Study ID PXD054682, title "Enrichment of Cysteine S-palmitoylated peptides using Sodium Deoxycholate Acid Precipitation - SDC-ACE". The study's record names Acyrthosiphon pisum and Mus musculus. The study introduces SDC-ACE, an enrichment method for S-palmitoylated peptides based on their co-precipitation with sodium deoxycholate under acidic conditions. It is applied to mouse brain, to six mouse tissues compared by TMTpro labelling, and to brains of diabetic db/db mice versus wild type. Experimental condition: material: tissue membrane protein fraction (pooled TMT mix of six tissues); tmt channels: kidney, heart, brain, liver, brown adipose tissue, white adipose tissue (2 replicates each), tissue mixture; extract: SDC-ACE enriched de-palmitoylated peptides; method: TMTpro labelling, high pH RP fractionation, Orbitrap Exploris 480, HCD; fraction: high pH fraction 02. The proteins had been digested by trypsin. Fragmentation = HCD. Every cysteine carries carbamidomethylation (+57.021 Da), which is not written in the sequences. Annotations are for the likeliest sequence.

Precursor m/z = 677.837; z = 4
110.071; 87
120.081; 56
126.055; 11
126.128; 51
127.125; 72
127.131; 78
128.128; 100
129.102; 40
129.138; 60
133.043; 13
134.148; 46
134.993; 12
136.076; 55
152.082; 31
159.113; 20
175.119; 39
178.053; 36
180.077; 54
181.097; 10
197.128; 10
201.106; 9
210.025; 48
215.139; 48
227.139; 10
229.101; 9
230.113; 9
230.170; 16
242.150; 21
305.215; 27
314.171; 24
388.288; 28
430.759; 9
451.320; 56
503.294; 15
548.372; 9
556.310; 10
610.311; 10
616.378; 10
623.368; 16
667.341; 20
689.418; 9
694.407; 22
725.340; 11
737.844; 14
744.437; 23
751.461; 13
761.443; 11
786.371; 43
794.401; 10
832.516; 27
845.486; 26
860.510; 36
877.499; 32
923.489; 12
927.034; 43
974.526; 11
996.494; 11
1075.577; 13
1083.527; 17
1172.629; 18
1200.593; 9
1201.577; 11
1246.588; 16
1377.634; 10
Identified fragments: 120.081 is imm. F | 129.102 is y1-H2O | 133.043 is imm. C(cam) | 136.076 is imm. Y | 242.150 is b2 | 610.311 is y4 | 725.340 is y5 | 737.844 is y12²⁺ | 786.371 is y13²⁺ | 996.494 is y8 | 1083.527 is y9 | 1246.588 is y10 | 1377.634 is y11
Suggested sequence: LQTQPPSLSGQPPMYSGTLDCFRK (high)
Calculated mass: 2707.3098 Da
Matched intensity: 18%
Cleavages seen: 9 of 23
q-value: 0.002
Protein: Mitochondrial carnitine/acylcarnitine carrier protein (Slc25a20, Q9Z2Z6)
Species: Mus musculus
Measured neutral mass: 2707.319 Da